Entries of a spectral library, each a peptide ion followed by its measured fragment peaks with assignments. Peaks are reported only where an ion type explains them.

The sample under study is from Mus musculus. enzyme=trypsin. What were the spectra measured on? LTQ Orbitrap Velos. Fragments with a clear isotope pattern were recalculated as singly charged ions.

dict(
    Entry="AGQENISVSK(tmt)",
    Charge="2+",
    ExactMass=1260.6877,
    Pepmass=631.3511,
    peak_list=[(101.071, 29, "a2+"), (102.055, 3, "imm(E)"), (158.092, 2, "internal-GQ-CO"), (186.088, 13, "internal-GQ"), (200.140, 6, "internal-NI-CO"), (226.083, 4, "internal-EN-H2O"), (228.135, 5, "internal-NI"), (229.129, 4, "a3+"), (230.171, 25, "tag ion"), (244.093, 7, "internal-EN"), (257.125, 22, "b3+"), (258.109, 7, "internal-QE"), (315.131, 8, "internal-GQE"), (354.142, 7, "internal-QEN-H2O"), (357.176, 5, "internal-ENI"), (369.141, 3, "b4-NH3+"), (372.150, 4, "internal-QEN"), (376.276, 19, "y1+"), (386.167, 7, "b4+"), (463.309, 60, "y2+"), (483.182, 5, "b5-NH3+"), (500.217, 4, "b5+"), (562.378, 24, "y3+"), (613.294, 2, "b6+"), (649.411, 100, "y4+"), (762.497, 19, "y5+"), (876.537, 15, "y6+"), (1005.582, 5, "y7+")]
)
Certainty: confident, 99%